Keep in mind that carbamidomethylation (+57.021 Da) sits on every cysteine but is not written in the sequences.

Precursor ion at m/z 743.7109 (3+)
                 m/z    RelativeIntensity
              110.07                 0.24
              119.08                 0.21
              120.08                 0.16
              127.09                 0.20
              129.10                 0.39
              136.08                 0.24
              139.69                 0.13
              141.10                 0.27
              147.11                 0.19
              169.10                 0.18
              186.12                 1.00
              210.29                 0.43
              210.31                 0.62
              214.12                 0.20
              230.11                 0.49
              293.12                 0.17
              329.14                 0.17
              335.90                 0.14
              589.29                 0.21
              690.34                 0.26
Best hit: NVDLDLRPGEMTVVTGPSGSGK (weak)
Peak annotations: 147.11: y1, 589.29: y7, 690.34: y8, 214.12: b2, 329.14: b3, 129.10: y1-H2O, 186.12: a2

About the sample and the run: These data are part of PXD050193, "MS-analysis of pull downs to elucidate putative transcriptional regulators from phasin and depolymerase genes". The sample comes from Cupriavidus necator H16. Sample conditions: strain: Re2058/pCB113 (derived from H16); material: promoter pull-down eluate from crude protein extract; medium: mineral salts medium with canola oil and urea; treatment: promoter DNA pull-down. Proteolysis: trypsin. Acquired on Q Exactive HF. Fragment peaks have been charge-reduced to 1+ wherever their charge could be determined.